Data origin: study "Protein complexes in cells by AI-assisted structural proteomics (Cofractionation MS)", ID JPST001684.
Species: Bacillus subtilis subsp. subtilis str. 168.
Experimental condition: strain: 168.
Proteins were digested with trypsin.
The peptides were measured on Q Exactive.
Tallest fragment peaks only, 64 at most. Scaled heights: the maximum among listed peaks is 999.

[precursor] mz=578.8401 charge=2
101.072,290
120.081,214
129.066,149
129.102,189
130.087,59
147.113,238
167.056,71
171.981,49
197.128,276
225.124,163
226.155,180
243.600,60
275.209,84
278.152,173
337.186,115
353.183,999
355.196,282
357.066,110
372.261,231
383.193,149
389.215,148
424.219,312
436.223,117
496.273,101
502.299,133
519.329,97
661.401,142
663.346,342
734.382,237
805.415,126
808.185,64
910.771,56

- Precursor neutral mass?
  Neutral mass: 1155.666 Da; formula: (m/z − 1.00728) × 2.

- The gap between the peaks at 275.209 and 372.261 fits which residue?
  Difference 97.052, in line with proline (P) (residue mass 97.053).

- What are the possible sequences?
  [-17.0265]-QGTILAAFPKK - confident, 99%

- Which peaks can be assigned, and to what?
  imm Q 101.072
a4 355.196
y1 147.113
y3 372.261
imm F 120.081
y1-H2O 129.102
b4 383.193
y6 661.401
y4-NH3 502.299
b5 496.273
y4 519.329
y2 275.209
y1-NH3 130.087

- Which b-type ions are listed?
  b4 and b5.

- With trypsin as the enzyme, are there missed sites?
  Cleavage was missed after K10, for a total of 1.

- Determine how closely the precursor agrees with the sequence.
  The theoretical m/z is 578.8399, which gives an error of +0.4 ppm.